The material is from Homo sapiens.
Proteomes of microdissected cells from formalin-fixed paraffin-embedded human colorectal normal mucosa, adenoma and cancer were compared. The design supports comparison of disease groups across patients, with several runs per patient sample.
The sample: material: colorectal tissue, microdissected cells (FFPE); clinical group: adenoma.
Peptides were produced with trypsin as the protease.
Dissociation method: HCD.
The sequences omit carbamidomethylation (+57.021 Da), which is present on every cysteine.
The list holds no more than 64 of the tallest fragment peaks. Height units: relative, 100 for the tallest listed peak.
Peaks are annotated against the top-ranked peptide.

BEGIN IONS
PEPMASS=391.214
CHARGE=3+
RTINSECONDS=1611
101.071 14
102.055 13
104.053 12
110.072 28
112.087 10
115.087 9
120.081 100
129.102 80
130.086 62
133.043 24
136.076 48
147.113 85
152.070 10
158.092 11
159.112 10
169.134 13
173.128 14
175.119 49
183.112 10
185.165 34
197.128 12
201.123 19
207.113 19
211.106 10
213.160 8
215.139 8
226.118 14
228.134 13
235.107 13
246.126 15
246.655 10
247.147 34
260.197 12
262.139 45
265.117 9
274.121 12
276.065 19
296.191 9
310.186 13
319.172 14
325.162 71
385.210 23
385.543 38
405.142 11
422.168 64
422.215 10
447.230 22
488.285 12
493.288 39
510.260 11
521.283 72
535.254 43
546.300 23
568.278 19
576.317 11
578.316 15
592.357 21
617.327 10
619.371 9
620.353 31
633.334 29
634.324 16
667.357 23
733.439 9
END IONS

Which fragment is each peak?
101.07 [a1]; 112.09 [imm R-NH3]; 129.10 [y1-H2O]; 130.09 [y1-NH3]; 133.04 [imm C(cam)]; 147.11 [y1]; 158.09 [a2]; 169.13 [internal PV-CO]; 185.17 [internal VI-CO]; 197.13 [internal PV]; 213.16 [internal VI]; 246.13 [internal IC-CO]; 262.14 [y2]; 274.12 [internal IC]; 276.07 [internal CD]; 310.19 [b6-H2O²⁺]; 325.16 [b3-NH3]; 385.21 [precursor-H2O³⁺]; 405.14 [y3-NH3]; 422.17 [y3]; 422.22 [b4-NH3]; 521.28 [b5-NH3]; 535.25 [y4]; 619.37 [b6-H2O]; 620.35 [b6-NH3]; 634.32 [y5]; 733.44 [b7-NH3]

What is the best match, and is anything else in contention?
#1 QGRPVVICDK [0.99]